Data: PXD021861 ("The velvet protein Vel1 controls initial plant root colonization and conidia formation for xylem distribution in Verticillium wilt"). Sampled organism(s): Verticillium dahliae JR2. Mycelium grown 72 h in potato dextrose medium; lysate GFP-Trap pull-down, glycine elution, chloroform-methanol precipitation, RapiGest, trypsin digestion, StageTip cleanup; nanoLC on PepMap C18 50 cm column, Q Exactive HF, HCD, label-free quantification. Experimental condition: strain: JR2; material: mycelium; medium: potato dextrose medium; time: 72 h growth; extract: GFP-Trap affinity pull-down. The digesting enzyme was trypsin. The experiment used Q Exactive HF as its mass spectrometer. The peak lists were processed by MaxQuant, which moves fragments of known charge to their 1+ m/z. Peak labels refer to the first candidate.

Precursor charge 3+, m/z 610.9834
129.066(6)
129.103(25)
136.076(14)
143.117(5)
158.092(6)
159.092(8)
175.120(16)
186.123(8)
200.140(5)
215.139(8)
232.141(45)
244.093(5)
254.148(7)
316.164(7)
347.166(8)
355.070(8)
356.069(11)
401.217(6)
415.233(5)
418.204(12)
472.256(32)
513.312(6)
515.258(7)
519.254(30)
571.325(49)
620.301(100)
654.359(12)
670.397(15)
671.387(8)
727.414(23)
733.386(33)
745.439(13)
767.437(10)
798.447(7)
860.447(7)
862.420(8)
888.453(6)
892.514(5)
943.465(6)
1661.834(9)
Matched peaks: 129.066 [internal-GA], 129.103 [a1], 158.092 [y1-NH3], 175.120 [y1], 215.139 [internal-IT], 232.141 [y2], 244.093 [internal-NE], 254.148 [b2], 316.164 [internal-PFA], 347.166 [y3], 401.217 [b3], 415.233 [internal-PFAV], 418.204 [y4], 472.256 [b4], 519.254 [y5], 571.325 [b5], 620.301 [y6], 670.397 [b6], 727.414 [b7], 733.386 [y7], 798.447 [b8], 862.420 [y8]
Top hit: [Carbamidomethyl]-VPFAVVGAGNEITTADGR
Confidence: 75%